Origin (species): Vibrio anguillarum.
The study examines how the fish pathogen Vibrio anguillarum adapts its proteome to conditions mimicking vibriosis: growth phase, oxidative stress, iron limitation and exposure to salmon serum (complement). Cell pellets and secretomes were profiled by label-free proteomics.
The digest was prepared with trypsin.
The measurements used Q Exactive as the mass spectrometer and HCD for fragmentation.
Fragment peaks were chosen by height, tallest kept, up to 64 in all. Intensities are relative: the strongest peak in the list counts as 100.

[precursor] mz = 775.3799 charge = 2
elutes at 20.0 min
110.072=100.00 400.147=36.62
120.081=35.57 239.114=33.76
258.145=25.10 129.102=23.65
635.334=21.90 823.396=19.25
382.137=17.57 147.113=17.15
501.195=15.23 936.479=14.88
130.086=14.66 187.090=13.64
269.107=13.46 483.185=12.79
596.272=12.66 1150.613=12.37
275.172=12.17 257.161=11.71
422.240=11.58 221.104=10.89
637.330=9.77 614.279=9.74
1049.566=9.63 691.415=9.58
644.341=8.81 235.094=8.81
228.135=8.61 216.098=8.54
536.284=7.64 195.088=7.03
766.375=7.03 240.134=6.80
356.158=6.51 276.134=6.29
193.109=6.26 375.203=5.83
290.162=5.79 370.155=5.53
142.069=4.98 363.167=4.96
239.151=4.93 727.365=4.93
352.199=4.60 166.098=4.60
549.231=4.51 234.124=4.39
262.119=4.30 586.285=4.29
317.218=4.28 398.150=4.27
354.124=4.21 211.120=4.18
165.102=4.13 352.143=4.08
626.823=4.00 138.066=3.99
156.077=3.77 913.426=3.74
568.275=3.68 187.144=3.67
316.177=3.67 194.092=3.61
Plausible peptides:
1. MMHTLLGETNFQK - 99%
Chemical formula: C67H108N18O20S2
Theoretical neutral mass: 1548.7429 Da
Explained intensity: 82%
Cleavages seen: 11 of 12
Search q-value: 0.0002
Order not shown by the fragments: none
Fragment matches:
- 110.072: immonium H
- 400.147: b3
- 120.081: immonium F
- 239.114: internal HT
- 258.145: y2-NH3
- 129.102: y1-H2O
- 635.334: y11-H2O++
- 823.396: y7
- 382.137: b3-H2O
- 147.113: y1
- 501.195: b4
- 936.479: y8
- 130.086: y1-NH3
- 269.107: internal MH
- 483.185: b4-H2O
- 596.272: b5-H2O
- 1150.613: y10
- 275.172: y2
- 257.161: y2-H2O
- 422.240: y3
- 221.104: internal HT-H2O
- 637.330: y5
- 614.279: b5
- 1049.566: y9
- 644.341: y11++
- 235.094: a2
- 216.098: internal TN
- 536.284: y4
- 766.375: y6
- 276.134: internal FQ
- 370.155: internal MHT
- 363.167: internal TNF
- 727.365: b6
- 352.199: internal HTL
- 234.124: internal NF-CO
- 262.119: internal NF
- 586.285: a5
- 211.120: internal HT-CO
- 352.143: internal MHT-H2O
- 913.426: b8